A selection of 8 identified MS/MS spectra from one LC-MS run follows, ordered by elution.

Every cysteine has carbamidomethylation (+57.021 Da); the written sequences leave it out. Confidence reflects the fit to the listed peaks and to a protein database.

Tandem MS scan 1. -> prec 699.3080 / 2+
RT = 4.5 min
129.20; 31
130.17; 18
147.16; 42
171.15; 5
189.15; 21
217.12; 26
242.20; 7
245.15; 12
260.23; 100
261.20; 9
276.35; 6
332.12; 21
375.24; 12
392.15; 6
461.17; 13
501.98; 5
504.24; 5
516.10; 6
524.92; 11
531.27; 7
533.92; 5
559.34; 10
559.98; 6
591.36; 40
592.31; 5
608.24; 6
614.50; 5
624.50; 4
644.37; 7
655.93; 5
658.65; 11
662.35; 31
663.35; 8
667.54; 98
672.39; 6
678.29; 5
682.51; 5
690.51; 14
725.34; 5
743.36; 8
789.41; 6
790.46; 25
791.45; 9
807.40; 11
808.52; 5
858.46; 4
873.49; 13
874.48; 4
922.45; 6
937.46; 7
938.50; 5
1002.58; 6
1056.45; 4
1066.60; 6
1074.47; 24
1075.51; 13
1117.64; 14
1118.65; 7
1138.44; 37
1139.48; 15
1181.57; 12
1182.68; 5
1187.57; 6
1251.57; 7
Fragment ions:
y1-H2O	129.20
y1	147.16
a2	189.15
b2	217.12
y2-H2O	242.20
y2	260.23
b3	332.12
y3	375.24
b4	461.17
y4	504.24
y9-H2O 2+	524.92
y9 2+	533.92
y5	591.36
y5 isotope	592.31
b5	608.24
y6-H2O	644.37
y11 2+	655.93
y6	662.35
y6 isotope	663.35
precursor-H2O 2+	690.51
b7-H2O	789.41
y7	790.46
y7 isotope	791.45
b7	807.40
b7 isotope	808.52
y8	937.46
y8 isotope	938.50
y9	1066.60
b10	1138.44
b10 isotope	1139.48
y10	1181.57
y10 isotope	1182.68
b11	1251.57
Potential peptides:
1. SEDEM(ox)KASEDLK, 99%
Modified residues: oxidation on M5; Precursor mass error: -1.0 ppm

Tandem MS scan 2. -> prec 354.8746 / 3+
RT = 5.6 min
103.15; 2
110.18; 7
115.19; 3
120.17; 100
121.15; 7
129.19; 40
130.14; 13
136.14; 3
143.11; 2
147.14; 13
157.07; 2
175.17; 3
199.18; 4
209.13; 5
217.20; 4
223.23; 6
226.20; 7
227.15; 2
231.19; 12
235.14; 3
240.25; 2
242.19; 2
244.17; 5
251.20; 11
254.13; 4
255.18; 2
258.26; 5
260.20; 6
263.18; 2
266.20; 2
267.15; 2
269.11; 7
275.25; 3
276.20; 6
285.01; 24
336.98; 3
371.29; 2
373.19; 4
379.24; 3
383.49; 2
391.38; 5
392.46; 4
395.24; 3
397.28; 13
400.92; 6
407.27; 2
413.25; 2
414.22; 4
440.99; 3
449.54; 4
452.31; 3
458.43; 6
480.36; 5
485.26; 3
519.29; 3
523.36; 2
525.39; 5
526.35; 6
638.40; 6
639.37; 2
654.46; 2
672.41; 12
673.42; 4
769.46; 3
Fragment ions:
H immonium	110.18
F immonium	120.17
y1-H2O	129.19
y1	147.14
a2	235.14
y2-H2O	242.19
y2	260.20
b2	263.18
b3-H2O	373.19
y3-H2O	379.24
y3	397.28
y6 2+	400.92
y4	525.39
y5	672.41
y5 isotope	673.42
Potential peptides:
1. FDKFKHLK, 99%
Modified residues: none; Precursor mass error: -0.2 ppm

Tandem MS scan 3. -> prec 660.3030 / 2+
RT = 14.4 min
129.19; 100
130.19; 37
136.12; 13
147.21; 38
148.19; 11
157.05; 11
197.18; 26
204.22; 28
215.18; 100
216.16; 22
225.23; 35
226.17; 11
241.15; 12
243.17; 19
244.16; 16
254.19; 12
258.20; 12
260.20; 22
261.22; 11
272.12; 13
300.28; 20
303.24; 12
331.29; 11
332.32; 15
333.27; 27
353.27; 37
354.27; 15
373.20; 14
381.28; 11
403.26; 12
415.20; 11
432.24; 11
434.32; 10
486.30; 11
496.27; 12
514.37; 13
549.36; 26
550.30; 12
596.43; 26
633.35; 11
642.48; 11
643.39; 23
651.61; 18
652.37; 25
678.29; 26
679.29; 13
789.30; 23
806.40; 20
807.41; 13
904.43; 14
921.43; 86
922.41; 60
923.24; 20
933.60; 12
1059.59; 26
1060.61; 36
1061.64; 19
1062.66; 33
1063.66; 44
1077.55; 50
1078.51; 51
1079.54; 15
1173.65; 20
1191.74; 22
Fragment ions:
y1-H2O	129.19
y1	147.21
y2	204.22
a2	215.18
b2-H2O	225.23
b2	243.17
b3	300.28
y3	333.27
b4-H2O	381.28
a5	486.30
b5-H2O	496.27
b5	514.37
y5	549.36
y5 isotope	550.30
b6	642.48
precursor-H2O 2+	651.61
y6	678.29
y6 isotope	679.29
y7	806.40
y7 isotope	807.41
y8-NH3	904.43
y8	921.43
y8 isotope	922.41
y10	1077.55
b11	1173.65
Potential peptides:
1. ELGVDQESEEGK, 99%
Modified residues: none; Precursor mass error: +2.0 ppm

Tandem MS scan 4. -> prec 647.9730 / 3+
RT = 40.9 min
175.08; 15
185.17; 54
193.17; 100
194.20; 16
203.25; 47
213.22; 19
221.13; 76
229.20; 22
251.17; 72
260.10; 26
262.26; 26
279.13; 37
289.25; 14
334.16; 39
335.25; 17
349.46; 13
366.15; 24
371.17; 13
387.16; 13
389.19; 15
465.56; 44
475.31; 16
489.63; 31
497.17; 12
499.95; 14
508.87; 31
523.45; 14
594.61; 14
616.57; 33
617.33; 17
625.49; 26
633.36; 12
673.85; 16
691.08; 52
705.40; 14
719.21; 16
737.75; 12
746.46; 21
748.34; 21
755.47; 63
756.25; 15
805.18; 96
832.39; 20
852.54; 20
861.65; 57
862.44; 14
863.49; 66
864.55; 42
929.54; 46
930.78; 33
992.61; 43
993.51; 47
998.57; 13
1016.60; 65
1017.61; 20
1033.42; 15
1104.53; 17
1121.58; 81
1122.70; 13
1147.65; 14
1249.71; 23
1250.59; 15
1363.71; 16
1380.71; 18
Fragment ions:
y1	175.08
a2	193.17
b2	221.13
b3	334.16
y8 2+	497.17
y10 2+	625.49
y11 2+	691.08
y5	705.40
y12-H2O 2+	746.46
y12 2+	755.47
y13 2+	805.18
y14-H2O 2+	852.54
y14 2+	861.65
y7	863.49
y7 isotope	864.55
y8	992.61
y9-NH3	1104.53
y9	1121.58
y9 isotope	1122.70
y10	1249.71
y10 isotope	1250.59
y11	1380.71
Potential peptides:
1. GYIVEMQEEGTTDWKR, 99%
Modified residues: none; Precursor mass error: +1.7 ppm

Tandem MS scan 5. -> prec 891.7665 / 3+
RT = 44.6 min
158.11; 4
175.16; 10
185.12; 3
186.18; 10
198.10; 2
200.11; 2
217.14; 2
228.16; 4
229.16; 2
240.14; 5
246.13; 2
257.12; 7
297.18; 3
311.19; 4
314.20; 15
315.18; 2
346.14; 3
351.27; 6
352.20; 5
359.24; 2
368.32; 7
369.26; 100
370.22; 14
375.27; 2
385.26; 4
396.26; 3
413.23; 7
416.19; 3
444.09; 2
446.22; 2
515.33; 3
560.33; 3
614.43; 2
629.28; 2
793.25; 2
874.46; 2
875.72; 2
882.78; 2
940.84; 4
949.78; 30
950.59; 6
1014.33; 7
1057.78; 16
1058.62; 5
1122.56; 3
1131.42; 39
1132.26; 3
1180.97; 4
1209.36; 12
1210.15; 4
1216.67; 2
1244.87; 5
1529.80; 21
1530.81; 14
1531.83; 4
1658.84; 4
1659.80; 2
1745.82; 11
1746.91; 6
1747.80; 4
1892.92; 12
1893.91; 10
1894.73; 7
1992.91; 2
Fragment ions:
y1	175.16
y3 2+	185.12
b2	186.18
b3-NH3	240.14
b3	257.12
b4-NH3	297.18
b4	314.20
y3-H2O	351.27
y3	369.26
y3 isotope	370.22
a5	385.26
b5-NH3	396.26
b5	413.23
b6	560.33
b7-H2O	629.28
y18 2+	949.78
y20 2+	1057.78
y21 2+	1131.42
y23 2+	1209.36
y24 2+	1244.87
Potential peptides:
1. NAAGVFSEPSESTGAITARDEVDPPR, 90%
Modified residues: none; Precursor mass error: +3.7 ppm

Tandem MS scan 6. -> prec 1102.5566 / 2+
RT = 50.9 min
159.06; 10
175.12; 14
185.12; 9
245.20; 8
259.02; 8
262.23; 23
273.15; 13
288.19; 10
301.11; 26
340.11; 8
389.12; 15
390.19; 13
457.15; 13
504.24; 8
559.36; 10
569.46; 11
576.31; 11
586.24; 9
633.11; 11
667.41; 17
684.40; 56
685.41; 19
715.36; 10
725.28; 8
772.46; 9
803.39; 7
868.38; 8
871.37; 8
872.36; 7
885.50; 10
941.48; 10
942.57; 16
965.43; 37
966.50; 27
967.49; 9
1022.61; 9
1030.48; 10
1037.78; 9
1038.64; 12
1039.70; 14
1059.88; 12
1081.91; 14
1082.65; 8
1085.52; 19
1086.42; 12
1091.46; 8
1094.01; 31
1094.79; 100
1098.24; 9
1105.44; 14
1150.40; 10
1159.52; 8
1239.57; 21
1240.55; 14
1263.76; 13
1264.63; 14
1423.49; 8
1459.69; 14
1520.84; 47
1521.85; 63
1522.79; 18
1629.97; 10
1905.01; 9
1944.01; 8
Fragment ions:
y1	175.12
y2-NH3	245.20
y2	262.23
y5-NH3	559.36
b5	569.46
y5	576.31
b6-NH3	667.41
b6	684.40
b6 isotope	685.41
y13 2+	725.28
b9	941.48
y9	1022.61
precursor-H2O 2+	1094.01
y10	1150.40
y11	1263.76
y14	1520.84
Potential peptides:
1. RVLAEDAGEIQFVAENAESR, 99%
Modified residues: none; Precursor mass error: +5.3 ppm

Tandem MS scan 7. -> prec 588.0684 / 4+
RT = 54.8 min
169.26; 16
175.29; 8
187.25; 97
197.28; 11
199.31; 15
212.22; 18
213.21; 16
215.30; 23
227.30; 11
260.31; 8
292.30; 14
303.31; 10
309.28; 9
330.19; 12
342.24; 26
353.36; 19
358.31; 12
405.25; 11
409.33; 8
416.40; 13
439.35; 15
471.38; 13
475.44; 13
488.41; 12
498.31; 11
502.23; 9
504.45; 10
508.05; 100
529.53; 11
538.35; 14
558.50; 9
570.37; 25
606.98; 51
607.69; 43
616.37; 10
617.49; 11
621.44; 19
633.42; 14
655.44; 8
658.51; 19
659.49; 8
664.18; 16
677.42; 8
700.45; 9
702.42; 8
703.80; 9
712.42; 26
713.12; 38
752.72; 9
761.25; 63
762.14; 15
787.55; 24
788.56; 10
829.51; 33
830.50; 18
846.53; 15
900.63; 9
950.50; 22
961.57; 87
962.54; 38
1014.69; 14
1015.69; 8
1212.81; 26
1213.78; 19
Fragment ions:
y1	175.29
b2	292.30
y2	303.31
y10 3+	405.25
y3	416.40
b4-NH3	471.38
b4	488.41
y13 3+ or y8 2+	508.05
y4	529.53
y9 2+	558.50
y10 2+	606.98
y5	658.51
y5 isotope	659.49
y11 2+	664.18
b6	700.45
y12 2+	712.42
y13 2+	761.25
y6	787.55
y6 isotope	788.56
b7	829.51
b7 isotope	830.50
b15 2+	846.53
y7	900.63
y8	1014.69
y8 isotope	1015.69
y10	1212.81
y10 isotope	1213.78
Potential peptides:
1. YKPVPDEPPNPTNIEEILKR, 99%
Modified residues: none; Precursor mass error: +2.9 ppm

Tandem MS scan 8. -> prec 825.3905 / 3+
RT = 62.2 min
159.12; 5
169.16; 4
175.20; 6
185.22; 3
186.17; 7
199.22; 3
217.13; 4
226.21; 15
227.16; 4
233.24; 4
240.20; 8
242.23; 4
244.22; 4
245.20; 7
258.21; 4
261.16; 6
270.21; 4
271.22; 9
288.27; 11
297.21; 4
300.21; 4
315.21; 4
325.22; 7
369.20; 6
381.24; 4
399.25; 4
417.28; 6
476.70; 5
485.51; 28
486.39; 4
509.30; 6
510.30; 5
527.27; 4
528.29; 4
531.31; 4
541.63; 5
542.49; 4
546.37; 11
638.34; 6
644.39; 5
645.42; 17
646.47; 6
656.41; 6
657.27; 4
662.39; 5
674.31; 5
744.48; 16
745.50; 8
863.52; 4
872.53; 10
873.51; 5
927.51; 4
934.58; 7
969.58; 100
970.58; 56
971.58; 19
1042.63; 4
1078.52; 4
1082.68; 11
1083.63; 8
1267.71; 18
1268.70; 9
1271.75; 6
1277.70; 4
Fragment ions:
y1	175.20
b2-H2O	240.20
b2	258.21
y2-H2O	270.21
y2-NH3	271.22
y2	288.27
b3-H2O	369.20
y3-H2O	399.25
y3	417.28
y8 2+	485.51
b5-H2O	527.27
y4	546.37
y5	645.42
y5 isotope	646.47
b6	674.31
y6	744.48
y6 isotope	745.50
y7	872.53
y7 isotope	873.51
y8	969.58
y8 isotope	970.58
b10	1078.52
y9	1082.68
y9 isotope	1083.63
y11	1267.71
y11 isotope	1268.70
Potential peptides:
1. EQEGTESTTDEGQLPQVVEELR, 99%
Modified residues: none; Precursor mass error: +1.6 ppm

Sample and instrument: Biological source: Homo sapiens. Label-free proteomic profiling of healthy human skeletal muscle biopsies from two groups, to describe molecular differences in muscle under physiological conditions. The proteomes of the two groups were compared as part of a combined morphological, transcriptomic and proteomic study. The sample: material: skeletal muscle biopsy; clinical group: healthy (no neuromuscular disorder); extract: whole tissue protein lysate, tryptic digest. Proteolytic enzyme: trypsin. Spectra from Orbitrap Fusion Lumos, fragmentation method HCD. Fragments were measured at unit resolution, so match them within 0.5 m/z.